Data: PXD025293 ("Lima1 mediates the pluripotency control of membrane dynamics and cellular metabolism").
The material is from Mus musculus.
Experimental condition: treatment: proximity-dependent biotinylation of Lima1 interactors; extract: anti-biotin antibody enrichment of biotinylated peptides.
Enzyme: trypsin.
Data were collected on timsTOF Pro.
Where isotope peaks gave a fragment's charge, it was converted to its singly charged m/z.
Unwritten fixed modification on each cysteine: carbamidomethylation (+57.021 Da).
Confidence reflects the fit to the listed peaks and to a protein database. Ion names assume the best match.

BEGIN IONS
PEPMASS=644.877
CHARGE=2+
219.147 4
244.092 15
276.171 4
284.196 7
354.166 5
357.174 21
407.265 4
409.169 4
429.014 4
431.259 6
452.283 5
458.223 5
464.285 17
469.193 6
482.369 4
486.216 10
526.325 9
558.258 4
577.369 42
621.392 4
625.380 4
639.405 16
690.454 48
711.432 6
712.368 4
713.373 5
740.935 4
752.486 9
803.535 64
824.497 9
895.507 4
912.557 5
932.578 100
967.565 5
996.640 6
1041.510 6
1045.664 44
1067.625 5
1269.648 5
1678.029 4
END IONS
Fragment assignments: 407.265 -> y3 +LFK | 464.285 -> y4 +G | 577.369 -> y5 +L | 690.454 -> y6 +L | 803.535 -> y7 +L | 932.578 -> y8 +E | 1045.664 -> y9 +L | 244.092 -> b2 +DQ | 357.174 -> b3 +L | 486.216 -> b4 +E | 276.171 -> y2-H2O | 469.193 -> b4-NH3 | 458.223 -> a4 | 284.196 -> internal LLG
Top candidate: DQLELLLGLFK (0.99)
Chemical formula: C61H101N13O17; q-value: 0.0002; Source protein: Protein-lysine N-trimethyltransferase SMYD5 (Smyd5, Q3TYX3); Position in protein: 214-224